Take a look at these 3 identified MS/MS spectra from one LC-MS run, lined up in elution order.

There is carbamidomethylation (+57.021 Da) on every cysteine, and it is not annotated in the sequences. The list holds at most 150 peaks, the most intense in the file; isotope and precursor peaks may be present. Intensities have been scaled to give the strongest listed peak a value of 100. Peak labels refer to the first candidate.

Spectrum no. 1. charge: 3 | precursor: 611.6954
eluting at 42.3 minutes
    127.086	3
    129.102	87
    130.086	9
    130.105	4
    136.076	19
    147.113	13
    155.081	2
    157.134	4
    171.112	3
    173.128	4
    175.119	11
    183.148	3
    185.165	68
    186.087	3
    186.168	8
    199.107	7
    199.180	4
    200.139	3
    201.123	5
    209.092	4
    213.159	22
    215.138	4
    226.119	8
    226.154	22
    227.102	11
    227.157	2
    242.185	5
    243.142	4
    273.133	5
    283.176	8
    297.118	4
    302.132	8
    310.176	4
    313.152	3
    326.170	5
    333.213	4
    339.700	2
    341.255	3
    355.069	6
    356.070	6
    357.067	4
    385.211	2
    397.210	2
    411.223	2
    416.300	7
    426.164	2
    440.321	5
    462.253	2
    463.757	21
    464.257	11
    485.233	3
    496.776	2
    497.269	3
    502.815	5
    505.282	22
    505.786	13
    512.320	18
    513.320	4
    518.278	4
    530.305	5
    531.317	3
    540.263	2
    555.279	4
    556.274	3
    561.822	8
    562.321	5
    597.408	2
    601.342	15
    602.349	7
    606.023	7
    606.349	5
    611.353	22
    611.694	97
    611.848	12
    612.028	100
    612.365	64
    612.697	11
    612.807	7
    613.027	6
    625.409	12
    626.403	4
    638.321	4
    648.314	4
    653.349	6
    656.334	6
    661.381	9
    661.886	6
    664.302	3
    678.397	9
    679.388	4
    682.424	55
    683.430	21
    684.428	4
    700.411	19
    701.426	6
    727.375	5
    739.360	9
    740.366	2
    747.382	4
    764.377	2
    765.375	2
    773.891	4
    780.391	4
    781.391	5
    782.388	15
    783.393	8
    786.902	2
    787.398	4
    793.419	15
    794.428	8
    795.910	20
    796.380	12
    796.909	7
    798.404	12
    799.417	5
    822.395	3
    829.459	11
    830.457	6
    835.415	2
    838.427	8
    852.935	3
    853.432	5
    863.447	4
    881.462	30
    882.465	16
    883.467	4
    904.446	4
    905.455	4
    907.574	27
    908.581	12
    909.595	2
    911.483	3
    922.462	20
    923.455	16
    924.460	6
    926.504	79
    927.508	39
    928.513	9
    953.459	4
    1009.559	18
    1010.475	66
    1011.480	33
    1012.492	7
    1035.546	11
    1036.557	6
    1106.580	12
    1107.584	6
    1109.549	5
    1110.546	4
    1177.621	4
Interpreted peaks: precursor(3+) 13C (612.028), precursor(3+) (611.694), y8 (926.504), precursor(3+) 13C2 (612.365), b6 (682.424), y8 13C (927.508), b8 (907.574), b6 13C (683.430), y8(2+) (463.757), y6 (700.411), b4 (512.320), y5 (601.342), b5 (625.409), b8 13C (908.581), y1 (175.119), y7 (829.459), precursor(3+) 13C3 (612.697), y8(2+) 13C (464.257), y8 13C2 (928.513), y12(2+) (661.381), internal GPK (283.176), precursor-NH3(3+) (606.023), y5 13C (602.349), y7 13C (830.457), y12(2+) 13C (661.886), b9(2+) (502.815), internal PEV (326.170), y4 (530.305), b4 13C (513.320), b6 13C2 (684.428), b2-NH3(2+) (127.086), a5 (597.408), internal ELGP (397.210)
Assignment: RLLELGPKPEVAQQVR (secure)
Mods: none
Chemical formula: C81H141N25O23
Share of listed intensity explained: 41%
Order taken from the database: R1-E4, P7-K8, Q13-V15
Probably co-isolated: LVGDVNYESVK, charge 2, m/z 611.82; its peaks: y1 (147.113), b2 (213.159), y3 (333.213), b4 (385.211), y4 (462.253), y6 (739.360), y7 (838.427), y8 (953.459), y9 (1010.475), y10 (1109.549)

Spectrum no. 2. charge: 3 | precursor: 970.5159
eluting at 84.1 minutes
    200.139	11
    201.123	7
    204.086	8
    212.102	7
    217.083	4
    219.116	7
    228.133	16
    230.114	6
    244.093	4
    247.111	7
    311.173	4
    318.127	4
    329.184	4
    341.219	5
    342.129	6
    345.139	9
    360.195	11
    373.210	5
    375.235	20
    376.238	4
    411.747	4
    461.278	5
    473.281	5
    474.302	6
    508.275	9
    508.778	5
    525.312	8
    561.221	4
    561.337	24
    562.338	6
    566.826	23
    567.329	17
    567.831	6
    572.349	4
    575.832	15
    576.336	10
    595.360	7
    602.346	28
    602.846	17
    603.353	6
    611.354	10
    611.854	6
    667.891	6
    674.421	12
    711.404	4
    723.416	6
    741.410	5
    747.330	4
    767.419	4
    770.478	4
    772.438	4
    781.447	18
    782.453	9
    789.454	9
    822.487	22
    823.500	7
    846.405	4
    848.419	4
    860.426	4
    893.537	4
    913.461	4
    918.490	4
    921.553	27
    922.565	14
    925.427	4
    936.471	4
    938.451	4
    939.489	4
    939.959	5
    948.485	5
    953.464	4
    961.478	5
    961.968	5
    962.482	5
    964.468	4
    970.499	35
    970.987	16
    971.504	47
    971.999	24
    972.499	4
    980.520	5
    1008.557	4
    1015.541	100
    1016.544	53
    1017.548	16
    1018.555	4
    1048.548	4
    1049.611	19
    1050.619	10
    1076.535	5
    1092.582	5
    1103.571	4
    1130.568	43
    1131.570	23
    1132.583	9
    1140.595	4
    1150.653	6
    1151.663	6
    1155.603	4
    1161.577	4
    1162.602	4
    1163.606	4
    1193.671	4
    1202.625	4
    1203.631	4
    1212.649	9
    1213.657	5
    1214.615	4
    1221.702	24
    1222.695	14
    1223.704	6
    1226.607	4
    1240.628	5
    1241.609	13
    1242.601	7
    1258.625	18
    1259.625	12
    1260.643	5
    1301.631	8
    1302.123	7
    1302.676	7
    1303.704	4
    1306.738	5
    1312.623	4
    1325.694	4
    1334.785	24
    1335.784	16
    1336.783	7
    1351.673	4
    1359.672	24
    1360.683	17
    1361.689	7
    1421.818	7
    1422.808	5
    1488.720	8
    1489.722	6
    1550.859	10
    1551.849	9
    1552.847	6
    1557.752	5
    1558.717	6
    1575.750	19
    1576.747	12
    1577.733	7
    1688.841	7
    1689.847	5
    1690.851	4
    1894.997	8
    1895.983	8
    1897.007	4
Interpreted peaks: y9 (1015.541), y9 13C (1016.544), y10 (1130.568), b11-H2O(2+) (602.346), b8 (921.553), y12 (1359.672), b12 (1334.785), y5 (561.337), b11 (1221.702), y10 13C (1131.570), b10-H2O(2+) (566.826), b7 (822.487), y3 (375.235), b9 (1049.611), y14 (1575.750), y11 (1258.625), b10-H2O(2+) 13C (567.329), y12 13C (1360.683), b11-H2O(2+) 13C (602.846), b12 13C (1335.784), internal QV (228.133), y9 13C2 (1017.548), b10(2+) (575.832), b8 13C (922.565), b11 13C (1222.695), y11-NH3 (1241.609), y11 13C (1259.625), y6 (674.421), y14 13C (1576.747), internal QV-CO (200.139), b14 (1550.859), b10(2+) 13C (576.336), b11(2+) (611.354), b9 13C (1050.619), y7 (789.454), y9(2+) (508.275), internal TQD (345.139), b9(2+) (525.312), b17 (1894.997), y13 (1488.720), y15 (1688.841), b12 13C2 (1336.783), b13 (1421.818), internal QT-H2O (212.102), internal LS (201.123), b5 (595.360), y12 13C2 (1361.689), y13 13C (1489.722), b10 13C (1151.663), b11 13C2 (1223.704), y14-NH3 (1558.717), b11(2+) 13C (611.854), b10 (1150.653), b11-H2O(2+) 13C2 (603.353), b12(2+) (667.891), b6 (723.416), internal QT (230.114), internal DPE (342.129), b10-H2O(2+) 13C2 (567.831), y4 (474.302), y5 13C (562.338), y11-H2O (1240.628), y9(2+) 13C (508.778), y15 13C (1689.847), y14-H2O (1557.752), b8(2+) (461.278), internal TALS (373.210), b13(2+) (711.404), y9 13C3 (1018.555), y8 (918.490), internal VQT-H2O (311.173), internal SE (217.083), b14-NH3(2+) (767.419), internal DQ (244.093), y3 13C (376.238), internal SET (318.127), b17-NH3(2+) (939.489), internal VQT (329.184), b7(2+) (411.747), y15 13C2 (1690.851)
Assignment: RPLIDQVVQTALSETQDPEDISVTVR (secure)
Mods: none
Chemical formula: C124H209N35O45
Share of listed intensity explained: 68%
Order taken from the database: R1-D5, T24-R26

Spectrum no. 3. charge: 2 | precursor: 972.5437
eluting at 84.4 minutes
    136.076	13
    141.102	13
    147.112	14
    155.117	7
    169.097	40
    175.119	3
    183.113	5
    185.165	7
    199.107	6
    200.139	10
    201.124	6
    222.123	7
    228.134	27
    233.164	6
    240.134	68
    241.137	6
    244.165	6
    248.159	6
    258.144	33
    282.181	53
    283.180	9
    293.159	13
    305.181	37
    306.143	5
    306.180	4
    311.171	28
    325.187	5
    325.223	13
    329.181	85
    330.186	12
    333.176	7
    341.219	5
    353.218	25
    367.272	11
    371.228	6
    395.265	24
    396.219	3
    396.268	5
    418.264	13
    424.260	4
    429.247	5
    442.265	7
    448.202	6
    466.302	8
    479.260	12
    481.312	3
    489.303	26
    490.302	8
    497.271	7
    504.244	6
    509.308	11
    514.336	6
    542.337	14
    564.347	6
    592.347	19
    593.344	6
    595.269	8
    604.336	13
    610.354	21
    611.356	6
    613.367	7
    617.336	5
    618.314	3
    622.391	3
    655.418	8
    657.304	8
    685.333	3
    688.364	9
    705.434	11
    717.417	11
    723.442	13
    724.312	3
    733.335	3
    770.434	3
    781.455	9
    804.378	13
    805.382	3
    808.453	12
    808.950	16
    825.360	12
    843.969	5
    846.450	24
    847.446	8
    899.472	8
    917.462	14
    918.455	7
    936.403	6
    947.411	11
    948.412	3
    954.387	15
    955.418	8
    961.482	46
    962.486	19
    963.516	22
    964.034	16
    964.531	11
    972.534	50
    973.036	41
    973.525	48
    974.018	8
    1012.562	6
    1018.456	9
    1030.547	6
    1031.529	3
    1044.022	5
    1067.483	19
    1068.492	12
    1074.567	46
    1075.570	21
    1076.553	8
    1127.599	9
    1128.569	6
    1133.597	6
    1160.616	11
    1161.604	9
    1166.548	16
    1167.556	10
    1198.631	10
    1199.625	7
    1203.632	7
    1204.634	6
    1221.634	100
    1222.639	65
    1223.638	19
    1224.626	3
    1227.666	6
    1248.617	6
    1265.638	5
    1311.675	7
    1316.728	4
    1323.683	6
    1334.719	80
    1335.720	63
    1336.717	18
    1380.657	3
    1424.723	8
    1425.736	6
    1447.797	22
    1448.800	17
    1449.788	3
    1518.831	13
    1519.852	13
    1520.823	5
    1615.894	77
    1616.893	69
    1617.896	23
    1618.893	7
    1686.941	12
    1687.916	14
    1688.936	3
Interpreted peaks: y11 (1221.634), b3 (329.181), y12 (1334.719), y15 (1615.894), y15 13C (1616.893), b2-H2O (240.134), y11 13C (1222.639), y12 13C (1335.720), internal PAI (282.181), precursor(2+) (972.534), y9 (961.482), y10 (1074.567), precursor(2+) 13C (973.036), internal AP (169.097), y3 (305.181), b2 (258.144), b3-H2O (311.171), y5 (489.303), internal APAI (353.218), y8 (846.450), internal PAII (395.265), y15 13C2 (1617.896), y13 (1447.797), y10 13C (1075.570), b6 (610.354), y11 13C2 (1223.638), b6-H2O (592.347), y9 13C (962.486), y12 13C2 (1336.717), y13 13C (1448.800), y15(2+) 13C (808.950), precursor-NH3(2+) (964.034), y1 (147.112), y6 (604.336), y4 (418.264), y14 (1518.831), internal AP-CO (141.102), b7 (723.442), b3 13C (330.186), y15(2+) (808.453), b5-H2O (479.260), y16 (1686.941), b7-H2O (705.434), y7 (717.417), precursor-NH3(2+) 13C (964.531), internal KA (200.139), internal PAIIFI (655.418), y8 13C (847.446), b17(2+) (899.472), y5 13C (490.302), y11-H2O (1203.632), y15 13C3 (1618.893), b5 (497.271), b2-H2O 13C (241.137), b11 (1227.666), b6 13C (611.356), y2 (248.159), y11-H2O 13C (1204.634), y16(2+) (843.969), internal PAII 13C (396.268)
Assignment: EKAPAIIFIDELDAIGTK (probable)
Mods: none
Chemical formula: C89H146N20O28
Share of listed intensity explained: 68%
Order taken from the database: E1-K2

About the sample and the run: The sample is from Nasonia vitripennis. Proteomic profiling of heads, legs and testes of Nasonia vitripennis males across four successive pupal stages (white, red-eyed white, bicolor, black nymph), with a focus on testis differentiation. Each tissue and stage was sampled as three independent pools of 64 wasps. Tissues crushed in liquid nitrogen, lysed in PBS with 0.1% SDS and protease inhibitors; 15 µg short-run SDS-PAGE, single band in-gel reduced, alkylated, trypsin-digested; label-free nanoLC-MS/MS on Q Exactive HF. The proteins underwent trypsin digestion. The mass spectrometer was Q Exactive HF.